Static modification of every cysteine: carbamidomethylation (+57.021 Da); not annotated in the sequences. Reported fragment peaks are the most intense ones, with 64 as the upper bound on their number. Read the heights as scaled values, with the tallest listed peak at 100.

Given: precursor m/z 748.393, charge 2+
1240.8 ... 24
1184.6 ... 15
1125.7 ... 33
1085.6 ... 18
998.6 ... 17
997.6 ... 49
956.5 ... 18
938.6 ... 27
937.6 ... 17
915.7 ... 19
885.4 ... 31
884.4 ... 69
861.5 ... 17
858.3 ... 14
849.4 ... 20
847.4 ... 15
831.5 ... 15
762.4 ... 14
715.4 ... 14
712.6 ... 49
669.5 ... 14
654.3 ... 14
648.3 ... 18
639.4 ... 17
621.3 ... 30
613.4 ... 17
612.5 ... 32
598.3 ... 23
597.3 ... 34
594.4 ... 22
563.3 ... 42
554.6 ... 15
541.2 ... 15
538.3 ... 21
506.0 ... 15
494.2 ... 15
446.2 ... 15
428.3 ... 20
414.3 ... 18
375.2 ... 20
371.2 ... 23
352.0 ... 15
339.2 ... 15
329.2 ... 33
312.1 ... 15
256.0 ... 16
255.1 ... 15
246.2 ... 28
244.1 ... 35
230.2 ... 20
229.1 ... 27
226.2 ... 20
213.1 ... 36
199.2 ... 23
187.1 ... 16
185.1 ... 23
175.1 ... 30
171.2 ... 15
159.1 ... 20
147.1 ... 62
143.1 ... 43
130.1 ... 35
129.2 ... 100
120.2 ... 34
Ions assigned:
147.1 → y1
246.2 → y2
597.3 → y5
712.6 → y6
414.3 → y7++
884.4 → y8
997.6 → y9
1125.7 → y10
563.3 → y10++
1240.8 → y11
621.3 → y11++
143.1 → b2
256.0 → b3
371.2 → b4
612.5 → b6
669.5 → b7
956.5 → b10
129.2 → y1-H2O
375.2 → y3-H2O
594.4 → b6-H2O
938.6 → b10-H2O
1085.6 → b11-H2O
120.2 → Imm-F
885.4 → y8 13C
998.6 → y9 13C
Shortlist:
- AALDKLGDDGFFVK - high, 99%
Formula: C69H106N16O21; Matched intensity: 53%; Backbone bonds with an ion: 11 of 13; Measured neutral mass: 1494.771 Da; Stretches of unproven order: none

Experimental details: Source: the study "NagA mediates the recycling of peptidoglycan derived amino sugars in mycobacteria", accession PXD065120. Species sampled: Mycolicibacterium smegmatis. The sample: material: whole cells; medium: Middlebrook 7H9; time: mid-exponential phase (OD600 0.8); genotype: wild type. Protease for the digest: trypsin. Spectra from Orbitrap Fusion. Fragment masses are of low resolution, good to about 0.5 m/z.